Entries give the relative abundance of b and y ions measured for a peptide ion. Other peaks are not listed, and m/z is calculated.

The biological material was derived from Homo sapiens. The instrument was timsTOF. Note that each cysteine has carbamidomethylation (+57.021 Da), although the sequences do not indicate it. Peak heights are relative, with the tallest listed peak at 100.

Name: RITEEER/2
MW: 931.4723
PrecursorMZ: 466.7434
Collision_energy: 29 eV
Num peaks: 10
270.192 28 b2
304.162 13 y2
371.240 17 b3
433.204 11 y3
500.283 54 b4
562.247 21 y4
629.325 69 b5
663.294 100 y5
758.368 44 b6
776.378 8 y6

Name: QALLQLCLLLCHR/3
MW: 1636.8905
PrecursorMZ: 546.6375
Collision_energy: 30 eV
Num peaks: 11
349.692 74 y5^2
426.271 62 b4
472.209 69 y3
486.249 72 y7^2
554.330 60 b5
585.293 50 y4
698.377 69 y5
811.461 100 y6
971.491 63 y7
1084.575 38 y8
1326.727 8 b11

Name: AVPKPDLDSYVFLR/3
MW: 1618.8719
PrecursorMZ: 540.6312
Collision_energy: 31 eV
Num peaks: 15
435.271 100 y3
534.340 96 y4
612.817 61 y10^2
676.864 36 y11^2
697.403 57 y5
721.424 15 b7
725.390 50 y12^2
784.435 44 y6
836.451 17 b8
899.462 47 y7
923.483 49 b9
1012.546 41 y8
1127.573 32 y9
1224.626 14 y10
1352.721 30 y11

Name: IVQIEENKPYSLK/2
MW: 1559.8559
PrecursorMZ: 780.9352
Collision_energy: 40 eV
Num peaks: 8
341.218 78 b3
347.229 77 y3
454.302 45 b4
607.345 58 y5
735.440 49 y6
849.483 84 y7
1107.568 28 y9
1220.652 100 y10

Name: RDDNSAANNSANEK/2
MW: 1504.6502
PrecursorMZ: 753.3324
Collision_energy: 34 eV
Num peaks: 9
461.235 61 y4
548.267 100 y5
659.274 90 b6
730.311 39 b7
776.353 54 y7
844.354 61 b8
958.397 71 b9
1116.466 65 b11
1119.503 22 y11

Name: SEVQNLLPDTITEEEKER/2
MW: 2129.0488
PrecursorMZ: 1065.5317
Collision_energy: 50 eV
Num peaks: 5
444.209 44 b4
671.336 48 b6
784.420 80 b7
920.432 100 y7
1249.591 66 y10